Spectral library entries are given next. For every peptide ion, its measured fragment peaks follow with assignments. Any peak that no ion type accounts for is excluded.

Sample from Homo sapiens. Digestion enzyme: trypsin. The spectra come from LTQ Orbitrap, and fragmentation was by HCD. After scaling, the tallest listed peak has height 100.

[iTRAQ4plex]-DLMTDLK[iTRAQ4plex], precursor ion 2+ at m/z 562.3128
145.108 9 whole tag
260.138 16 b1+
274.189 1 y1-NH3+
291.216 37 y1+
345.227 3 a2+
373.222 11 b2+
386.290 1 y2-H2O+
404.300 100 y2+
476.267 5 a3+
504.261 7 b3+
519.328 8 y3+
553.312 4 precursor-H2O++
587.299 4 b4-H2O+
620.375 17 y4+
702.326 3 b5-H2O+
720.337 25 b5+
733.405 1 y5-H2O+
751.416 9 y5+
833.420 1 b6+
864.501 5 y6+
Certainty: very strong

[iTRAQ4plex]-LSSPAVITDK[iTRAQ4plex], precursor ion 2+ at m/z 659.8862
141.102 6 internal PA-CO
145.109 22 whole tag
169.097 9 internal PA
185.092 1 internal SP
230.198 6 a1+
238.119 2 internal SPA-H2O
256.129 2 internal SPA
258.192 10 b1+
268.166 3 internal PAV
274.187 4 y1-NH3+
291.214 100 y1+
327.213 1 b2-H2O+
345.224 2 b2+
389.215 1 y2-NH3+
404.261 10 a3+
406.240 15 y2+
414.246 30 b3-H2O+
432.257 12 b3+
489.278 2 y3-H2O+
507.288 41 y3+
511.297 3 b4-H2O+
572.351 2 a5+
582.337 1 b5-H2O+
597.324 2 internal PAVITD
600.346 16 b5+
602.362 2 y4-H2O+
620.373 27 y4+
650.890 7 precursor-H2O++
671.420 5 a6+
699.415 15 b6+
719.439 9 y5+
790.477 4 y6+
812.495 4 b7+
887.530 13 y7+
974.564 2 y8+
1028.573 3 b9+
1061.593 3 y9+
Certainty: strong

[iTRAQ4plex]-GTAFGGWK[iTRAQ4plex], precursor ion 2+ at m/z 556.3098
120.081 14 imm. F
145.108 22 whole tag
159.091 7 imm. W
202.131 8 b1+
285.169 6 b2-H2O+
291.215 100 y1+
303.179 12 b2+
374.217 18 b3+
477.294 17 y2+
493.288 13 a4+
521.286 8 b4+
534.311 15 y3+
547.306 18 precursor-H2O++
591.338 39 y4+
635.327 7 b6+
738.406 22 y5+
809.444 6 y6+
Certainty: very strong

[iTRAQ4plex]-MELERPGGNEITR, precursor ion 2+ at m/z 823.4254
112.087 38 imm. R-NH3
145.109 79 whole tag
158.092 44 y1-NH3+
175.119 74 y1+
276.149 22 b1+
377.196 21 a2+
389.251 100 y3+
405.192 64 b2+
500.268 73 y9++
518.274 59 b3+
615.307 21 y5-NH3+
621.333 48 y11++
647.319 79 b4+
803.419 48 b5+
814.919 32 precursor-NH3++
843.430 73 y8+
844.432 74 y8+ 13C
Certainty: very strong

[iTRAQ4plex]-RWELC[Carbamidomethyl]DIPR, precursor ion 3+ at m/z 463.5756
145.109 100 whole tag
158.092 19 y1-NH3+
159.092 40 imm. W
175.119 58 y1+
272.172 49 y2+
308.669 33 b3++
385.256 82 y3+
500.283 41 y4+
502.740 68 b6++
599.306 19 b3-NH3+
616.331 28 b3+
660.313 39 y5+
Certainty: very strong